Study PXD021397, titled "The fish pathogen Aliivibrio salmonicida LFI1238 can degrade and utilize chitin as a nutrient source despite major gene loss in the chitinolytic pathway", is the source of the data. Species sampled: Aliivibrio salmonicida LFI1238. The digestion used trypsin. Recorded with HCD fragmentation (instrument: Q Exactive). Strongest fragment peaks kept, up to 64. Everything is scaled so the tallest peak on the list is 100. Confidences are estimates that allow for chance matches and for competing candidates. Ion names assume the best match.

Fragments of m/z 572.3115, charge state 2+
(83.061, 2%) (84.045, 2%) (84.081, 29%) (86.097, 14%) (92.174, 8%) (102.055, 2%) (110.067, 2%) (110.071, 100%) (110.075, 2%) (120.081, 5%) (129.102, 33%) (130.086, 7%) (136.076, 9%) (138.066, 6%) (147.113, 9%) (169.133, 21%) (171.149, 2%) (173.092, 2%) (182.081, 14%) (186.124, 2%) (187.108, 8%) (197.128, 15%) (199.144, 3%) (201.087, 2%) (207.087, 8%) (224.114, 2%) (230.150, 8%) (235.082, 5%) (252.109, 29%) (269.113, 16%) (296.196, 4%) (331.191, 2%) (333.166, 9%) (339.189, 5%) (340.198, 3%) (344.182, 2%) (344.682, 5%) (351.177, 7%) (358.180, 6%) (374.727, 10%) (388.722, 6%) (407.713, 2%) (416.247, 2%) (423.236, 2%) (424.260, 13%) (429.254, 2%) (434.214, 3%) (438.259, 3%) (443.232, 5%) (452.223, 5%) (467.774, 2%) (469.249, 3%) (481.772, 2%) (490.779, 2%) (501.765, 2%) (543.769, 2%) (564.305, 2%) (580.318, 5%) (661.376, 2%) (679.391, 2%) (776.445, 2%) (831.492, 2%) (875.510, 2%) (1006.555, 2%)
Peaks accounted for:
  182.081 y1 +Y
  269.113 y2 +S
  564.305 y5 +PVV
  1006.555 y9
  252.109 b2 +HN
  351.177 b3 +V
  452.223 b4 +T
  580.318 b5 +K
  339.189 b6++ +P
  776.445 b7 +V
  388.722 b7++
  875.510 b8 +V
  438.259 b8++
  481.772 b9++ +S
  235.082 b2-NH3
  333.166 b3-H2O
  434.214 b4-H2O
  429.254 b8-H2O++
  224.114 a2
  169.133 PV-CO internal
  171.149 VV-CO internal
  187.108 VS internal
  197.128 PV internal
  199.144 VV internal
  230.150 TK internal
  296.196 PVV internal
  84.081 Imm-K-NH3
  110.071 Imm-H
  136.076 Imm-Y
First choice: HNVTKPVVSY, confident, 99%
Explained intensity: 65% | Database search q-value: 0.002 | Protein match: Succinate--CoA ligase [ADP-forming] subunit alpha (sucD, B6EHV7) | Residues: 224-233 | Species: Aliivibrio salmonicida | Residues the ladder does not order: none